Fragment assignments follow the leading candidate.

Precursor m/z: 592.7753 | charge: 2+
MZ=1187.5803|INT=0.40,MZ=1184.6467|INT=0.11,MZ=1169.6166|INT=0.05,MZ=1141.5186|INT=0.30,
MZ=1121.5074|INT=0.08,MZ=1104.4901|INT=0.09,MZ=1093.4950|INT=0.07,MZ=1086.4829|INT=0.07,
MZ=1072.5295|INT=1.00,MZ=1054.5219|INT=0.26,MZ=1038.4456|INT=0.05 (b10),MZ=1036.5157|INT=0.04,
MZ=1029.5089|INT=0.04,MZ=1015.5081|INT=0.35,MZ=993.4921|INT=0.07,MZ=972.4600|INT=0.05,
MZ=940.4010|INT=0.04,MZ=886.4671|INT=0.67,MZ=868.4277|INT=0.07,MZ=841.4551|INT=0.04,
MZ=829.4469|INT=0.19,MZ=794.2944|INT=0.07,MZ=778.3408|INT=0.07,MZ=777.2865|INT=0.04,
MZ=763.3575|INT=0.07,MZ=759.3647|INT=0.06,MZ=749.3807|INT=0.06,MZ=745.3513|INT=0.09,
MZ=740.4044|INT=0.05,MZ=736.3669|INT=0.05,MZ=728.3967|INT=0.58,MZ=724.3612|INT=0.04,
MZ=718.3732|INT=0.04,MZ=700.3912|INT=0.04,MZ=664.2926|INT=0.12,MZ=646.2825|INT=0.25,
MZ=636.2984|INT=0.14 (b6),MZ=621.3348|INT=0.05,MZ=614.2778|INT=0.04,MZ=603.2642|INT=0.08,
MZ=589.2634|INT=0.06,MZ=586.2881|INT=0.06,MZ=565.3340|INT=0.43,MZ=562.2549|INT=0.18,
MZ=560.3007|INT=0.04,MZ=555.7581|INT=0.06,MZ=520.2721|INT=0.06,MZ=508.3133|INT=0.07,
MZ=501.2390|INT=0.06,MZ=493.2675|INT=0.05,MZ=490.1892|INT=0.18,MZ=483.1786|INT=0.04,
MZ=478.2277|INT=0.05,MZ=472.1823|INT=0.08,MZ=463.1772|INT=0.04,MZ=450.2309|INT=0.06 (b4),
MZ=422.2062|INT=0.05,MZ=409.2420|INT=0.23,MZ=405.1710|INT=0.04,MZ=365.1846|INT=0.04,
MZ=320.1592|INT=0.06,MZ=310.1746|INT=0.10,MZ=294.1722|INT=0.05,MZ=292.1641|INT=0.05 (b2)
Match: YKSAADDSEAK
P(correct): 30%
Other possibilities: n/a
Observed mass: 1183.536 Da

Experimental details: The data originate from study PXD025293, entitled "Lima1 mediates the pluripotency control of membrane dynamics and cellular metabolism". Organism of origin: Mus musculus. Sample details: treatment: proximity-dependent biotinylation of Lima1 interactors; extract: anti-biotin antibody enrichment of biotinylated peptides. Enzyme used for proteolysis: trypsin. Acquisition instrument: timsTOF Pro. The software merged each recognised isotope cluster into one peak at charge 1.